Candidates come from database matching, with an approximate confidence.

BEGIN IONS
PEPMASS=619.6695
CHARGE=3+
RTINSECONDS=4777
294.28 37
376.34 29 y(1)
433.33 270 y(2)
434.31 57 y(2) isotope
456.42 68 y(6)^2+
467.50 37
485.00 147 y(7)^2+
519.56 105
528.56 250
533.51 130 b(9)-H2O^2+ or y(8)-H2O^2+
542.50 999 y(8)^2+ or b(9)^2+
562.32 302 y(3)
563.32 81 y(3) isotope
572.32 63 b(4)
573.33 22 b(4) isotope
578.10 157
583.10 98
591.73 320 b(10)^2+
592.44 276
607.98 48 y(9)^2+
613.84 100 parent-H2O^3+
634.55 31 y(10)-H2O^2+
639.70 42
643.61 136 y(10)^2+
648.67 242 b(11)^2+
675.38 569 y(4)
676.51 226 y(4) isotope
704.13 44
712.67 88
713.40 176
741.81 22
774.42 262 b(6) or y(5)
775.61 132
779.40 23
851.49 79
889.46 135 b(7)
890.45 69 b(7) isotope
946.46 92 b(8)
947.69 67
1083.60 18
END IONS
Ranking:
1. (+229.16)-AAAEAMN(+0.98)GHVLEGK(+229.16) (confidence 95%)
Calculated monoisotopic mass: 1855.9868 Da | Precursor error: -0.1 ppm | Bonds covered: 8 of 13 | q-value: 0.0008 | Taxon: Paratrimastix pyriformis | Residues whose order the peaks leave open: A1-E4, M6-N7, H9-V10

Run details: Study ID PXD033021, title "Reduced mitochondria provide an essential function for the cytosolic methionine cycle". The sample derives from Paratrimastix pyriformis. Recorded for this sample: material: cells; tmt channels: differential centrifugation subcellular fractions (LOPIT). The peptides come from proteins digested with trypsin. MS instrument: Orbitrap Fusion | fragmentation: CID. Fragments were measured at unit resolution, so match them within 0.5 m/z.